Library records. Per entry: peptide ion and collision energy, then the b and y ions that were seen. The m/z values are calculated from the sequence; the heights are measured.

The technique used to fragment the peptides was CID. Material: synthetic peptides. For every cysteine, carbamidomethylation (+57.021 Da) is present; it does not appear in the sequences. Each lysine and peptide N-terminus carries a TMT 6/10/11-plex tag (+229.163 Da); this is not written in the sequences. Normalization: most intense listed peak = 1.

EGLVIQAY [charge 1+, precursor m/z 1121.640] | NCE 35
359.213 [0.06] b1
416.234 [0.10] b2
529.318 [0.42] b3
628.387 [0.79] b4
741.471 [0.69] b5
869.529 [1.00] b6
940.567 [0.95] b7

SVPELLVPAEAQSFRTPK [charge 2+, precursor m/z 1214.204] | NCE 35
376.276 [0.03] y1
416.271 [0.13] b2
473.328 [0.05] y2
574.376 [0.02] y3
642.366 [0.11] b4
730.477 [0.09] y4
755.450 [0.17] b5
780.441 [0.06] y12^2
836.983 [0.02] y13^2
868.534 [0.31] b6
877.546 [0.05] y5
893.525 [0.06] y14^2
927.520 [0.03] b15^2
958.046 [0.01] y15^2
964.578 [0.06] y6
967.603 [0.57] b7
978.044 [0.04] b16^2
1006.573 [0.19] y16^2
1026.570 [0.02] b17^2
1056.107 [0.06] y17^2
1064.655 [0.01] b8
1135.692 [0.12] b9
1163.673 [0.29] y8
1264.735 [0.05] b10
1292.716 [0.03] y9
1335.772 [0.02] b11
1363.753 [0.02] y10
1460.806 [1.00] y11
1463.831 [0.06] b12
1559.874 [0.25] y12
1672.958 [0.13] y13
1697.931 [0.01] b14
1786.042 [0.10] y14
1854.032 [0.02] b15
1955.080 [0.02] b16

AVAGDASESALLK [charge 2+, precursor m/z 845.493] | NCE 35
301.207 [0.18] b1
376.276 [0.32] y1
400.276 [0.26] b2
471.313 [0.20] b3
488.797 [0.02] y7^2
489.360 [0.26] y2
528.334 [0.08] b4
602.444 [0.20] y3
643.361 [1.00] b5
673.481 [0.12] y4
714.398 [0.19] b6
760.513 [0.29] y5
801.430 [0.12] b7
889.556 [0.11] y6
930.473 [0.22] b8
976.588 [0.22] y7
1017.505 [0.11] b9
1047.625 [0.91] y8
1088.542 [0.18] b10
1162.652 [0.10] y9
1201.626 [0.33] b11
1219.673 [0.32] y10
1290.710 [0.42] y11
1314.710 [0.25] b12
1389.779 [0.20] y12

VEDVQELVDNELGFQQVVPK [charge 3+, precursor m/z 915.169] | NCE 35
376.276 [0.11] y1
458.281 [0.01] b2
473.328 [1.00] y2
572.397 [0.20] y3
573.308 [0.05] b3
622.882 [0.03] y9^2
671.465 [0.07] y4
672.377 [0.04] b4
744.425 [0.03] y11^2
799.524 [0.05] y5
800.435 [0.05] b5
801.938 [0.04] y12^2
851.472 [0.04] y13^2
927.582 [0.03] y6
929.478 [0.04] b6
972.536 [0.01] y15^2
1042.562 [0.05] b7
1131.672 [0.08] y8
1141.630 [0.13] b8
1143.613 [0.03] y18^2
1208.134 [0.01] y19^2
1244.756 [0.01] y9
1256.657 [0.04] b9
1370.700 [0.01] b10
1499.743 [0.04] b11
1612.827 [0.04] b12
1816.917 [0.04] b14
1944.975 [0.04] b15

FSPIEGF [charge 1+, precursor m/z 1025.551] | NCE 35
377.239 [0.17] b1
464.271 [0.41] b2
465.234 [0.02] y4
561.323 [0.03] b3
562.287 [0.06] y5
649.319 [0.07] y6
674.407 [0.32] b4
803.450 [1.00] b5
860.472 [0.38] b6

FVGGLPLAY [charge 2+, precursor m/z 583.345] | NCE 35
182.081 [0.04] y1
253.118 [0.11] y2
463.255 [0.79] y4
703.434 [1.00] b5
913.571 [0.25] b7
984.608 [0.14] b8

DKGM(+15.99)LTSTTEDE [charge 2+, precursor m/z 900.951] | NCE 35
345.197 [0.12] b1
493.178 [0.01] y4
560.825 [0.06] b6^2
594.225 [0.01] y5
604.341 [0.05] b7^2
654.865 [0.08] b8^2
681.257 [0.02] y6
702.455 [0.05] b2
705.389 [0.08] b9^2
728.856 [0.09] y11^2
759.477 [0.04] b3
769.910 [0.15] b10^2
782.305 [0.03] y7
827.424 [1.00] b11^2
1019.596 [0.03] b5
1120.644 [0.03] b6
1207.676 [0.02] b7
1456.704 [0.07] y11